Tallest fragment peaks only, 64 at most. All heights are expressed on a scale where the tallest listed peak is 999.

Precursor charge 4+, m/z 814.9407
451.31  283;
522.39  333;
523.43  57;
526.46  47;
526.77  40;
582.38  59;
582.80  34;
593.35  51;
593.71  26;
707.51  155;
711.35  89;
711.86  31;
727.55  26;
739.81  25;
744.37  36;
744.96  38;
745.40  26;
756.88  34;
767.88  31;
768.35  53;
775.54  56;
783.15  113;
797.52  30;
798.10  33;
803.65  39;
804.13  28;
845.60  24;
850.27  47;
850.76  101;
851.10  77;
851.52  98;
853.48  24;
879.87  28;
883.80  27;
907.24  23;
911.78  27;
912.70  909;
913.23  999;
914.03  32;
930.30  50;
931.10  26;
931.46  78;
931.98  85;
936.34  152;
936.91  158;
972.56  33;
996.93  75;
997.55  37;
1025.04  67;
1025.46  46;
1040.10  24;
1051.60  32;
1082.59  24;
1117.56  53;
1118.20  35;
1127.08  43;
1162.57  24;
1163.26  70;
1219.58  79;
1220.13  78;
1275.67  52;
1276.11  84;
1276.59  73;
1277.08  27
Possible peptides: {"[TMTpro]-YINENLIVNTDELGRDC[Carbamidomethyl]LINAAK[TMTpro]": "99%"}
Formula: C129[13C]14H236N34[15N]4O45S
Share of listed intensity explained: 22%
Protein match: T-complex protein 1 subunit alpha (TCP1, P17987)
Taxon: Homo sapiens
Observed mass: 3255.734 Da
Peak labels: y1 (451.31), y2 (522.39), y3 (593.35), y4 (707.51), y10(2+) (711.35), y15(2+) (997.55), b6 (1051.60), b16(2+) (1082.59), b19(2+) (1276.11), y14-NH3(2+) or y14-H2O(2+) (931.98), y2+i (523.43)

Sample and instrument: Taxonomy: Homo sapiens. Sample conditions: material: cultured cells; mixed conditions: mesothelioma patient-derived cell lines 7T, 8T, 13T and healthy primary control cells. The protein sample was treated with trypsin for digestion. Instrument: Orbitrap Fusion Lumos; fragmentation: CID. Fragment tolerance: 0.5 m/z.